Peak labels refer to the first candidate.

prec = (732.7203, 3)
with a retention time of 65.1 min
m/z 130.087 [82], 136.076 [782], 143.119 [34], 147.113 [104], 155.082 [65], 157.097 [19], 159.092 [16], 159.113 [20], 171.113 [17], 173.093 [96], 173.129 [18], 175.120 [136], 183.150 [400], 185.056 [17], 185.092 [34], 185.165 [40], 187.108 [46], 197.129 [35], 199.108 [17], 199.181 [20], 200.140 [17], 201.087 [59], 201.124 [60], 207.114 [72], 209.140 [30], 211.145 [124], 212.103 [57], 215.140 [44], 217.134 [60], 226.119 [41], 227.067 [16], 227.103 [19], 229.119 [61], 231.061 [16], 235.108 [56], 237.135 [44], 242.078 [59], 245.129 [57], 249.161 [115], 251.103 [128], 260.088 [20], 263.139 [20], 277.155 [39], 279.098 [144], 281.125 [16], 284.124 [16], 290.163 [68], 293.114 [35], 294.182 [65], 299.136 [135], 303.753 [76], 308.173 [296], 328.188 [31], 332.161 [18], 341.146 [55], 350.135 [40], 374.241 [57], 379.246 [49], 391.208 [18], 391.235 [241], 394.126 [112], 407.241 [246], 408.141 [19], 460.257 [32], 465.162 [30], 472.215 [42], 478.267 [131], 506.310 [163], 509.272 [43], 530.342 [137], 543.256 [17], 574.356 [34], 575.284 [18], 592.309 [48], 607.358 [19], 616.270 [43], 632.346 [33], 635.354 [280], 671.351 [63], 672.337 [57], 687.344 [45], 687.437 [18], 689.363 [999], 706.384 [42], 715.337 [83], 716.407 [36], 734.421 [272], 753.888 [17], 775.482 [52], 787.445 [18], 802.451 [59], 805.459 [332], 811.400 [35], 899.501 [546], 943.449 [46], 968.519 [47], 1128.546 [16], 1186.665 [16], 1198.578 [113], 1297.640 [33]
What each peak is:
| m/z | ion |
|---|---|
| 147.11 | y1 |
| 294.18 | y2 |
| 391.24 | y3 |
| 478.27 | y4 |
| 592.31 | y5 |
| 689.36 | y6 |
| 802.45 | y7 |
| 899.50 | y8 |
| 171.11 | b2 |
| 308.17 | b3 |
| 407.24 | b4 |
| 506.31 | b5 |
| 635.35 | b6 |
| 734.42 | b7 |
| 805.46 | b8 |
| 968.52 | b9 |
| 1198.58 | b11 |
| 1297.64 | b12 |
| 130.09 | y1-NH3 |
| 277.16 | y2-NH3 |
| 460.26 | y4-H2O |
| 575.28 | y5-NH3 |
| 671.35 | y6-H2O |
| 672.34 | y6-NH3 |
| 687.34 | y12-H2O^2 |
| 290.16 | b3-H2O |
| 716.41 | b7-H2O |
| 787.45 | b8-H2O |
| 143.12 | a2 |
| 379.25 | a4 |
| 607.36 | a6 |
| 157.10 | int. SP-CO |
| 183.15 | int. PI-CO |
| 185.09 | int. SP |
| 197.13 | int. VP |
| 201.12 | int. VE-CO |
| 207.11 | int. AY-CO |
| 209.14 | int. HV-CO |
| 211.15 | int. PI |
| 212.10 | int. PN |
| 217.13 | int. PF-CO |
| 229.12 | int. VE |
| 231.06 | int. DD |
| 235.11 | int. AY |
| 237.14 | int. HV |
| 245.13 | int. PF |
| 251.10 | int. YD-CO |
| 279.10 | int. YD |
| 281.13 | int. PNS-H2O |
| 299.14 | int. PNS |
| 328.19 | int. VVE |
| 332.16 | int. SPF |
| 350.14 | int. AYD |
| 394.13 | int. YDD |
| 465.16 | int. AYDD |
| 509.27 | int. PIPNS |
| 543.26 | int. PNSPF |
| 136.08 | Y immonium |
First choice: GLHVVEVAYDDVPIPNSPFK, probability 0.99
Elemental formula: C102H154N24O30
Mass error: +5.8 ppm
Explained intensity: 80%
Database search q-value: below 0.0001
Precursor neutral mass: 2195.139 Da
Order not shown by the fragments: G1-L2

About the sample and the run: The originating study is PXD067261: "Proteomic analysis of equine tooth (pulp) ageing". Organism(s): Equus caballus. Sample conditions: material: dental pulp of cheek tooth; extract: guanidine hydrochloride extract. Enzyme used for proteolysis: trypsin. These spectra were measured on Q Exactive HF.